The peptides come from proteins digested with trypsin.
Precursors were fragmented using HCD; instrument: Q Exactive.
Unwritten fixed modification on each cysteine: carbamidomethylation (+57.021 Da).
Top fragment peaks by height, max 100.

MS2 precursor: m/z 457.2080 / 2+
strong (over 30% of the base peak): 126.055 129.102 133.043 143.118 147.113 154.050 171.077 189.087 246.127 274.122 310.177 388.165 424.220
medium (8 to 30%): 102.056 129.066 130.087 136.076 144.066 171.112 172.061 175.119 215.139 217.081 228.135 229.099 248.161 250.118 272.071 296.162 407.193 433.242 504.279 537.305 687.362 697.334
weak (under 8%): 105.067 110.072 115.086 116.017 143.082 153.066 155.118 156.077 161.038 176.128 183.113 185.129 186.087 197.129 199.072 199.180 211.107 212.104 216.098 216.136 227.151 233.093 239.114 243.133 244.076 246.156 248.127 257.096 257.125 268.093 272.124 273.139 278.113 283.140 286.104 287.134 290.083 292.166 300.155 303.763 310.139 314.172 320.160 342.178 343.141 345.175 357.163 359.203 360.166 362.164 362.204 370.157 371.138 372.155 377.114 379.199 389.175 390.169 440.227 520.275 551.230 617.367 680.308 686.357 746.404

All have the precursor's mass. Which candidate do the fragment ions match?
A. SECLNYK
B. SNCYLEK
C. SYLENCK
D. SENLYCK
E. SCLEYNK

SECLNYK, choice A. b and y ions matched to peaks: 7 for A, 1 for B, 1 for C, 3 for D and 2 for E.

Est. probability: 0.98
Peak annotations:
m/z 189.087: a2
m/z 133.043: C(cam) immonium
m/z 310.177: y2
m/z 147.113: y1
m/z 129.102: y1-H2O
m/z 388.165: int(CLN)
m/z 424.220: y3
m/z 130.087: y1-NH3
m/z 136.076: Y immonium
m/z 102.056: E immonium
m/z 217.081: b2
m/z 407.193: y3-NH3
m/z 537.305: y4
m/z 697.334: y5
m/z 292.166: y2-H2O
m/z 520.275: y4-NH3
m/z 680.308: y5-NH3
m/z 377.114: b3
m/z 199.072: b2-H2O
m/z 551.230: int(CLNY)